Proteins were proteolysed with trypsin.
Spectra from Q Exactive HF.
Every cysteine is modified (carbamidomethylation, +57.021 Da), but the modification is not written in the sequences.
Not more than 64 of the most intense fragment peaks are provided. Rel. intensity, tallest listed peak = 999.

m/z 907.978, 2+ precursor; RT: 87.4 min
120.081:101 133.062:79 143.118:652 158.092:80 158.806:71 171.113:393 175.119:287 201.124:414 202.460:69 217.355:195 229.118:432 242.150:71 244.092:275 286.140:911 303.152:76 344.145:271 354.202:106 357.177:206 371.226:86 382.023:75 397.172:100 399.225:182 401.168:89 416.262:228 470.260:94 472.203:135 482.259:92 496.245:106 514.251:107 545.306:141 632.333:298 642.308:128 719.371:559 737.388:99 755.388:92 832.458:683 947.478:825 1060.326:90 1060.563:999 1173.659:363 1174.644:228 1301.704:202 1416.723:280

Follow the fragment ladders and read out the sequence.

The precursor is at m/z 907.978, its charge is 2+, and its neutral mass is 1813.941 Da.

y ladder, starting at 19.018 for water plus a proton, read from the C-terminus:
y1 175.119: +156.101 = R
y3 416.262: +241.143 = possibly L/I + Q
y4 545.306: +129.044 = E
y5 632.333: +87.027 = S
y6 719.371: +87.038 = S
y7 832.458: +113.087 = L/I
y8 947.478: +115.020 = D
y9 1060.563: +113.085 = L/I
y10 1173.659: +113.096 = L/I
y11 1301.704: +128.045 = Q
y12 1416.723: +115.019 = D
Interval from the last y ion to the full peptide (MH+): 398.23 = a stretch that the mass alone does not identify

b ladder, read from the N-terminal end, beginning with a proton (1.007):
b2 171.113: +170.106 = possibly A + V, or G + L/I
b3 286.140: +115.027 = D
b4 399.225: +113.085 = L/I
b5 514.251: +115.026 = D
b6 642.308: +128.057 = Q
b7 755.388: +113.080 = L/I

What the steps support is <170.106>DLDQLLDLSSE<241.143>R; they leave the rest open. Leu and Ile weigh the same, so both are written L.

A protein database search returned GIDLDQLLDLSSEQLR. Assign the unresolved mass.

170.106: GI, 170.106 by calculation
241.143: QL, 241.143 by calculation
Calculated mass 1813.942 Da; observed 1813.941 Da.

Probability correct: 99%
Annotated peaks: 175.119 = y1, 416.262 = y3, 545.306 = y4, 632.333 = y5, 719.371 = y6, 832.458 = y7, 947.478 = y8, 1060.563 = y9, 1173.659 = y10, 1301.704 = y11, 1416.723 = y12, 171.113 = b2, 286.140 = b3, 399.225 = b4, 514.251 = b5, 642.308 = b6, 755.388 = b7, 158.092 = y1-17, 496.245 = b5-18, 737.388 = b7-18, 143.118 = a2, 371.226 = a4, 201.124 = internal LS, 229.118 = internal ID, 242.150 = internal QL, 244.092 = internal DQ, 344.145 = internal DLD, 357.177 = internal LDQ, 470.260 = internal LDQL, 472.203 = internal DLDQ